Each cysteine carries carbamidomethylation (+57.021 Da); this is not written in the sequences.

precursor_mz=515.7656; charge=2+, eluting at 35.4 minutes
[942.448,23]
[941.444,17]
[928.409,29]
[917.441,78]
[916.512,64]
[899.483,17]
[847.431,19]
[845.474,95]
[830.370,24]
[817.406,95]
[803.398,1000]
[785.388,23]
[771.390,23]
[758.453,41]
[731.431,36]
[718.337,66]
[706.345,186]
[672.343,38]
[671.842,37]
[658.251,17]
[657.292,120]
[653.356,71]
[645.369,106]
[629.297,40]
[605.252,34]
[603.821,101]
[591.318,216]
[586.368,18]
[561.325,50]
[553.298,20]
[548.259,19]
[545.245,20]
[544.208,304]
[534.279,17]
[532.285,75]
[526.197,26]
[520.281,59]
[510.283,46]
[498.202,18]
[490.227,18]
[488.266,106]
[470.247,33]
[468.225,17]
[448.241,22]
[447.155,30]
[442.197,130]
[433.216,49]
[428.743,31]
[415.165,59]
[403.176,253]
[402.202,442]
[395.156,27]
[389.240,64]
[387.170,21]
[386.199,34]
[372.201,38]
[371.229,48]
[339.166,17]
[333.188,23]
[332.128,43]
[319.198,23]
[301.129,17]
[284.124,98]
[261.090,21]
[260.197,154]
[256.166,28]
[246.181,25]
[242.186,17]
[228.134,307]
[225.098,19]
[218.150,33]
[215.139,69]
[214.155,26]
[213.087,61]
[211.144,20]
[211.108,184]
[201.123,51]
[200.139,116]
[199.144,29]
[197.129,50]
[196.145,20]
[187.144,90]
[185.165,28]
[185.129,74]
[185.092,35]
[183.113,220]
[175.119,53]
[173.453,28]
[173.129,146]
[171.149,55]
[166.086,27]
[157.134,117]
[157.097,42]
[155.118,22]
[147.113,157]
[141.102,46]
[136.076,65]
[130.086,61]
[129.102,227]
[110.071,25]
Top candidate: INPDAMEIK
Conf.: firm, 99%
Modified residues: none
Molecular formula: C44H75N11O15S
Theoretical neutral mass: 1029.5165 Da
Explained intensity: 54%
Protein's organism: Sulfurospirillum multivorans
Measured neutral mass: 1029.517 Da
Stretches of unproven order: none
Fragment ions: {"y1": 147.113, "y2": 260.197, "y3": 389.240, "y4": 520.281, "y5": 591.318, "y6": 706.345, "y7": 803.398, "y7(2+)": 402.202, "y8": 917.441, "b2": 228.134, "y1-H2O": 129.102, "y1-NH3": 130.086, "y2-H2O": 242.186, "y3-H2O": 371.229, "y7-H2O": 785.388, "b2-NH3": 211.108, "a2": 200.139, "PD-CO internal": 185.092, "PD internal": 213.087, "ME internal": 261.090, "PDA internal": 284.124, "AME internal": 332.128, "PDAM internal": 415.165, "DAME internal": 447.155, "PDAME internal": 544.208, "PDAMEI internal": 657.292}
Likely interfering peptide: IANGILEATK (2+), giving b2 185.129, y3 319.198, y4 448.241, y5 561.325, y7 731.431, y8 845.474, y9 916.512

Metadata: The study's record names Sulfurospirillum multivorans and Sulfurospirillum cavolei NBRC 109482. Sample conditions: material: cells; extract: crude extract, short SDS gel cleanup. Digestion protease: trypsin. Instrument: Orbitrap Fusion; fragmentation: HCD.